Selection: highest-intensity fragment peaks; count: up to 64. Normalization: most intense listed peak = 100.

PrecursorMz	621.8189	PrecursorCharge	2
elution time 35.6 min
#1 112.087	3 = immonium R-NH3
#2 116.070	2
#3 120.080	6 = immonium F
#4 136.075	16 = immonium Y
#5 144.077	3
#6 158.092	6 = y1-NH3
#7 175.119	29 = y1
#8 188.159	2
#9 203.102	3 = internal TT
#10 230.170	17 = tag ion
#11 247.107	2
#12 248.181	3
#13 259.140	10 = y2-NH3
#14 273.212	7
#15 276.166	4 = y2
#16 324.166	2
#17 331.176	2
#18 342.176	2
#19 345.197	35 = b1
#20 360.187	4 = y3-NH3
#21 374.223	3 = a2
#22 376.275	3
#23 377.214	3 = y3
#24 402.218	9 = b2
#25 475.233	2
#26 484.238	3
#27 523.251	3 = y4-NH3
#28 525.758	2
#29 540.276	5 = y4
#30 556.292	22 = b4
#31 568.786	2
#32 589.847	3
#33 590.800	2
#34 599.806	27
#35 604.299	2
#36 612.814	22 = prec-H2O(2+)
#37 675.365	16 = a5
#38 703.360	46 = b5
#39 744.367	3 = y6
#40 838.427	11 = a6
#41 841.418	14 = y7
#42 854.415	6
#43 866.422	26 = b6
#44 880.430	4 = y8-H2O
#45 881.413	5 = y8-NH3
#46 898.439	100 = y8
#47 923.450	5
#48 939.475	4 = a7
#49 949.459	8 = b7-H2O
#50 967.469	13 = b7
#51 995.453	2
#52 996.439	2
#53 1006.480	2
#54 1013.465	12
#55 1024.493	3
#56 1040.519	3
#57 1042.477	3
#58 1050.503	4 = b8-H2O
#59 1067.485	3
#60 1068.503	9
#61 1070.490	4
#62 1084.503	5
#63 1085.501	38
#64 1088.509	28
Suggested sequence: [+229.1629]-DGPGFYTTR (99%)
Mass error: -0.9 ppm
Matched intensity: 70%
Bonds covered: 8 of 8
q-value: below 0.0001
Source protein: enoyl-CoA hydratase (HADHA, A0ABI7XMS2)
Protein positions: 541-549
Organism: Felis catus
Observed mass: 1241.623 Da
Order not fixed by the main ion series: none

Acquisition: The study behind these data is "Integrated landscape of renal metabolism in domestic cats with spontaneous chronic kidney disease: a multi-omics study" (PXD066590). This sample is of Felis catus origin. Conditions of this sample: material: kidney cortex. Proteolysis was carried out with trypsin. The data come from Orbitrap Fusion Lumos.